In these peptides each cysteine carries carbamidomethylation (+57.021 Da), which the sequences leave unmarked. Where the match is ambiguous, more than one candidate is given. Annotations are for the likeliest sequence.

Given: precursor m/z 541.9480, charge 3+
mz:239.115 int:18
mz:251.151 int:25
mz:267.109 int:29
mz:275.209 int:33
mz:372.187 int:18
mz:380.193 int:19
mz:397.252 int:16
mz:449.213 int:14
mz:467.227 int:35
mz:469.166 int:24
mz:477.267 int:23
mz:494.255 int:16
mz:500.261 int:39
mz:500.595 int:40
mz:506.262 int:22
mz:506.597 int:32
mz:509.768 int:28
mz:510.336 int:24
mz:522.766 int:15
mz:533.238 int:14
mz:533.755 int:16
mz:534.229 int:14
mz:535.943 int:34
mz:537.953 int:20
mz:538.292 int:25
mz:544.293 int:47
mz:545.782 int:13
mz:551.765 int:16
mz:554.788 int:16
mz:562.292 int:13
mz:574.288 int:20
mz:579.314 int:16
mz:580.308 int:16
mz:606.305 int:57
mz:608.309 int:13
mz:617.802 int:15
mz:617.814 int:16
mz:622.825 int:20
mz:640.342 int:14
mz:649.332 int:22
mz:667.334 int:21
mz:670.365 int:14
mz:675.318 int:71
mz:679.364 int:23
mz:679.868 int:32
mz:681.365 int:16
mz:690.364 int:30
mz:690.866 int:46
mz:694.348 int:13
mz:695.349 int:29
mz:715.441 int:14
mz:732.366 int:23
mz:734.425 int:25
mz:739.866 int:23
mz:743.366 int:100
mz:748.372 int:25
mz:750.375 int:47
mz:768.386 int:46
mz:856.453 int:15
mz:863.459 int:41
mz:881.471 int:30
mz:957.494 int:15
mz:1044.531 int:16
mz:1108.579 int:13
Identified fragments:
275.209  y(2)
477.267  y(4)
606.305  y(5)
743.366  y(6)
372.187  y(6)++
856.453  y(7)
957.494  y(8)
1044.531  y(9)
522.766  y(9)++
579.314  y(10)++
622.825  y(11)++
679.364  y(12)++
267.109  b(2)
380.193  b(3)
467.227  b(4)
580.308  b(5)
667.334  b(6)
768.386  b(7)
881.471  b(8)
509.768  b(9)++
574.288  b(10)++
617.802  b(11)++
675.318  b(12)++
670.365  y(12)-H2O++
449.213  b(4)-H2O
562.292  b(5)-H2O
649.332  b(6)-H2O
750.375  b(7)-H2O
863.459  b(8)-H2O
239.115  a(2)
535.943  parent-H2O+++
251.151  IH internal
469.166  HESD internal
679.868  y(12)++ M+1
Candidate sequences:
1. HELSLSTIHESDKK (99%)
PTMs: none | Monoisotopic mass: 1622.8264 Da | Intensity explained: 59% | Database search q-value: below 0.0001 | Observed mass: 1622.822 Da

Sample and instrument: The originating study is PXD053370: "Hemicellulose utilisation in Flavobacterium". The sample was taken from Flavobacterium sp. F52. Sample conditions: strain: DSM2064 (UW101); material: whole cells; medium: minimal A medium with xyloglucan. Proteolysis was carried out with trypsin. The spectra were recorded on Orbitrap Fusion.